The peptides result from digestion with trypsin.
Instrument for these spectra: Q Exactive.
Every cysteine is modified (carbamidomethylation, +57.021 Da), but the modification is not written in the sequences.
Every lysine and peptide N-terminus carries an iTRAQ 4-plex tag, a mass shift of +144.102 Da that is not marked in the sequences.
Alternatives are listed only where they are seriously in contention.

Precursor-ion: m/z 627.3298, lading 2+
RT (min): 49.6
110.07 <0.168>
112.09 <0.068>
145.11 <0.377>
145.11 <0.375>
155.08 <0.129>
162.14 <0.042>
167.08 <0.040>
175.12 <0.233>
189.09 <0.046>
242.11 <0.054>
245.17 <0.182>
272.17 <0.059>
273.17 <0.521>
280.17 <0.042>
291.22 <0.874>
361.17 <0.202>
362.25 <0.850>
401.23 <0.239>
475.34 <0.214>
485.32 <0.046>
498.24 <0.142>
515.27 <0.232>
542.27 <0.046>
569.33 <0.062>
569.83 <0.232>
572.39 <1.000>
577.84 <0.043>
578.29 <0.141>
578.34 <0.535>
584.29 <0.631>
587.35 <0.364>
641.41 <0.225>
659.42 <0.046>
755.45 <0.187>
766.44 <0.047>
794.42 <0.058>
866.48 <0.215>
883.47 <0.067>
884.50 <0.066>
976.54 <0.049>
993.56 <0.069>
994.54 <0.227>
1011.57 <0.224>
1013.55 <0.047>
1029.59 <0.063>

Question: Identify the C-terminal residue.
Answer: That is lysine (K).

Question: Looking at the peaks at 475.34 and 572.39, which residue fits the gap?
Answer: The two peaks differ by 97.05; this matches proline (P), residue mass 97.05.

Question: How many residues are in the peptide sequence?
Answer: 8 residues long.

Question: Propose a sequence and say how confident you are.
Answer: QQNS(ph)PLAK - very strong

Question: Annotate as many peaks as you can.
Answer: 145.11 = cleaved tag, 245.17 = a1, 273.17 = b1, 291.22 = y1, 362.25 = y2, 401.23 = b2, 475.34 = y3, 498.24 = b3-NH3, 515.27 = b3, 572.39 = y4, 578.34 = parent-H3PO4++, 584.29 = b4-H3PO4, 641.41 = y5-H3PO4, 755.45 = y6-H3PO4, 794.42 = b6-H3PO4

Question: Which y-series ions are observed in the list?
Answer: y1, y2, y3 and y4.